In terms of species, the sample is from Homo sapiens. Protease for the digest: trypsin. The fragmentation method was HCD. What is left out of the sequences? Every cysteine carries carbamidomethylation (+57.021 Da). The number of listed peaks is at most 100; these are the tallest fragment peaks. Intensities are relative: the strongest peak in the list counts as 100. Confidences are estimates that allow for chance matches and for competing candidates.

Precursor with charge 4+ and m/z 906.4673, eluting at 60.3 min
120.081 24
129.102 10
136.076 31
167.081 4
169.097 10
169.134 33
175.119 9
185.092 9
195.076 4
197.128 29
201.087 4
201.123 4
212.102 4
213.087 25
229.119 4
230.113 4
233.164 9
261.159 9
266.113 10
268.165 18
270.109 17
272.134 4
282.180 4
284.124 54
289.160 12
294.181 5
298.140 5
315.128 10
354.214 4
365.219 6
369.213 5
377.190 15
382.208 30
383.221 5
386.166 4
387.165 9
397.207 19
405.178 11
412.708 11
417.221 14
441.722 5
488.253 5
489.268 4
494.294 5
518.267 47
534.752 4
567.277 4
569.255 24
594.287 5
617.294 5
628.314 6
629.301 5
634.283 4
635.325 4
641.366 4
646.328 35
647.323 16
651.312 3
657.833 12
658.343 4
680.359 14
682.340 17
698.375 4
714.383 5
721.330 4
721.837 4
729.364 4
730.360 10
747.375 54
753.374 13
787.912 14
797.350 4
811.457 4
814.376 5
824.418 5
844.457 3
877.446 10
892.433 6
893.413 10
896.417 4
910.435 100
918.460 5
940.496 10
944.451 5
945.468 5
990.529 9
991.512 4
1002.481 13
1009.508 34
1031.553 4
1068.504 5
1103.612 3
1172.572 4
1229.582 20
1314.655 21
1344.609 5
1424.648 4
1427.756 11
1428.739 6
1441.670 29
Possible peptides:
* DPAITSILEKMDIFLLPVANPDGYVYTQTQNR - 99%
Mods: none
Chemical formula: C163H256N40O51S
Explained intensity: 76%
Precursor neutral mass: 3621.840 Da
Order taken from the database: D1-P2, T5-I7, K10-D12, L16-N20
Explained peaks:
120.08	imm F
136.08	imm Y
169.10	internal-PA
169.13	internal-PV-CO
175.12	y1
185.09	a2
195.08	b2-H2O
197.13	internal-PV
201.12	internal-SI
212.10	internal-NP
213.09	b2
229.12	internal-DI
230.11	internal-TQ
233.16	internal-IF-CO
261.16	internal-IF
266.11	b3-H2O
268.17	internal-PVA
270.11	internal-PDG
272.13	y2-NH3
282.18	internal-PAI
284.12	b3
289.16	y2
369.21	a4
382.21	internal-PVAN
397.21	b4
417.22	y3
488.25	internal-KMDI
489.27	internal-DIFL
518.27	y4
567.28	b6-H2O
594.29	internal-PVANPD
628.31	y5-H2O
629.30	y5-NH3
646.33	y5
657.83	b12(2+)
680.36	b7-H2O
698.38	b7
714.38	b13(2+)
721.33	y12(2+)
721.84	y12(2+) iso1
729.36	y6-H2O
730.36	y6-NH3
747.38	y6
787.91	b14(2+)
811.46	b8
844.46	b15(2+)
892.43	y7-H2O
893.41	y7-NH3
910.44	y7
940.50	b9
990.53	b18-NH3(2+)
1009.51	y8
1172.57	y9
1229.58	y10
1314.66	b12
1344.61	y11
1424.65	y12-NH3
1427.76	b13
1441.67	y12